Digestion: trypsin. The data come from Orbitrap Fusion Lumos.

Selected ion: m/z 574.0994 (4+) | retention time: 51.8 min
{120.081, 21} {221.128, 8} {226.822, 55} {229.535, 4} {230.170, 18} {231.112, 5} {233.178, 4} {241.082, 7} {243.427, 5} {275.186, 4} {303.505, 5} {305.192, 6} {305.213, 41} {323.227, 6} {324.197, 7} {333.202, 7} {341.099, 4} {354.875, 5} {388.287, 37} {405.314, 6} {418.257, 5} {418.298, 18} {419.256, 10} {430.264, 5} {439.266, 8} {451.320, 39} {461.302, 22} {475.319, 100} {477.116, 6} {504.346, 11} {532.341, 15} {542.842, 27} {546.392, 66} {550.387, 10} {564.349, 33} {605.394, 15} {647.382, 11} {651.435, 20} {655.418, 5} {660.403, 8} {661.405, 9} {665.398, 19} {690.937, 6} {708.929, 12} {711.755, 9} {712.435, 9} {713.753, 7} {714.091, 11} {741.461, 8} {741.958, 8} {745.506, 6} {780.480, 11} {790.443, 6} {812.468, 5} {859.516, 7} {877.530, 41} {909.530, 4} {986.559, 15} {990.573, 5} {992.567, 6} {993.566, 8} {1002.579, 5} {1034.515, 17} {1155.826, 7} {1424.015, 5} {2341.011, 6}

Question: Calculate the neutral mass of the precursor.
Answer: 2292.368 Da, found by subtracting 1.00728 from the m/z and multiplying the difference by 4.

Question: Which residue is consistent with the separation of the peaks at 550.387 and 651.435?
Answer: They sit 101.048 apart, and that matches threonine (T) (residue mass 101.048).

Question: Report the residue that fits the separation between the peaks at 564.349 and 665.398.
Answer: Observed 101.049, residue mass 101.048, matched to threonine (T).

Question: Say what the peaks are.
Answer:
451.320 → y1 +K(+304.21)
550.387 → y2 +V
651.435 → y3 +T
780.480 → y4 +E
877.530 → y5 +P
439.266 → y5^2
655.418 → y6^2 +K(+304.21)
690.937 → y7^2 +A
741.461 → y8^2 +T
564.349 → b2 +MK(+304.21)
665.398 → b3 +T
333.202 → b3^2
812.468 → b4 +F
708.929 → b7^2 +TAK(+304.21)
859.516 → y5-H2O
430.264 → y5-H2O^2
647.382 → b3-H2O
324.197 → b3-H2O^2
605.394 → internal TAK(+304.21)
120.081 → F immonium
305.213 → whole tag
741.958 → y8^2 isotope

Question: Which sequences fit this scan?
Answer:
1. MK(+304.21)TFTAK(+304.21)PETVK(+304.21) | 0.99

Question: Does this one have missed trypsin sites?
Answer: 1; cleavage was missed after K2.